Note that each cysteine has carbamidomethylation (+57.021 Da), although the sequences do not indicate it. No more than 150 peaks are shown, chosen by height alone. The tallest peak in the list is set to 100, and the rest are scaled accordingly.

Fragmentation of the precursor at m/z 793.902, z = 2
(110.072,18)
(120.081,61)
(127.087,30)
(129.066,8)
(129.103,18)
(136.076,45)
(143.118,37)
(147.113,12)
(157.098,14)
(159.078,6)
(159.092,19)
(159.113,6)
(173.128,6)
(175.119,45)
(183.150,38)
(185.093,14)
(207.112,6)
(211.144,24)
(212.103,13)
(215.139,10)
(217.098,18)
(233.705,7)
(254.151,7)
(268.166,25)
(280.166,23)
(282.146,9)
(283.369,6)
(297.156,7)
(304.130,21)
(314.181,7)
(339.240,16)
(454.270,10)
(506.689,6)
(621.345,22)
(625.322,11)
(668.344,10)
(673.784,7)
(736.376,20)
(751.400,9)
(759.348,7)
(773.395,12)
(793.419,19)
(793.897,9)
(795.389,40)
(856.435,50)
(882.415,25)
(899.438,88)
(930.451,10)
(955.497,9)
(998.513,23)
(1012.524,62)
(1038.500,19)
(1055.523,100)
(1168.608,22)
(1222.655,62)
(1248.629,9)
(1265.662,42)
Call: FSSPLGVYDFQK[+43.0058]R
ID confidence: fairly confident, 90%
Next best: none in contention
Chemical formula: C73H107N19O21
Calculated mass: 1585.7889 Da
Explained intensity: 56%
From protein: Histidinol dehydrogenase (hisD, Q9HVW9)
Species: Pseudomonas aeruginosa
Measured neutral mass: 1585.789 Da
Order not fixed by the main ion series: F1-S3, F10-K12
Labelled peaks:
- y1, 175.119
- y4, 621.345
- y5, 736.376
- y6, 899.438
- y7, 998.513
- y8, 1055.523
- y9, 1168.608
- y10, 1265.662
- y6-NH3, 882.415
- y8-NH3, 1038.500
- y10-NH3, 1248.629
- y11-NH3 2+, 668.344
- b2-H2O, 217.098
- b3-H2O, 304.130
- a2, 207.112
- precursor 2+, 793.897
- internal-GV-CO, 129.103
- internal-GV, 157.098
- internal-PL-CO, 183.150
- internal-SP, 185.093
- internal-PL, 211.144
- internal-PLG, 268.166
- imm F, 120.081
- imm Y, 136.076

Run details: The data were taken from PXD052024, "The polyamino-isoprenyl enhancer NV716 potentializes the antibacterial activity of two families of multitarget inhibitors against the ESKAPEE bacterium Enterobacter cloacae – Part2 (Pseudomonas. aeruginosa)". The sample originates from Pseudomonas aeruginosa BWHPSA046. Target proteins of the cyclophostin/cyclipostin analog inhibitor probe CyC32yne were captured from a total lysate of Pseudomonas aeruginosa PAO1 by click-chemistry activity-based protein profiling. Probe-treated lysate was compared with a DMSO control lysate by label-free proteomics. Sample conditions: strain: PAO1; material: total cell lysate; extract: streptavidin enrichment of desthiobiotin-clicked proteins. Peptides were generated by digestion with trypsin. Instrument: Q Exactive Plus. The software merged each recognised isotope cluster into one peak at charge 1.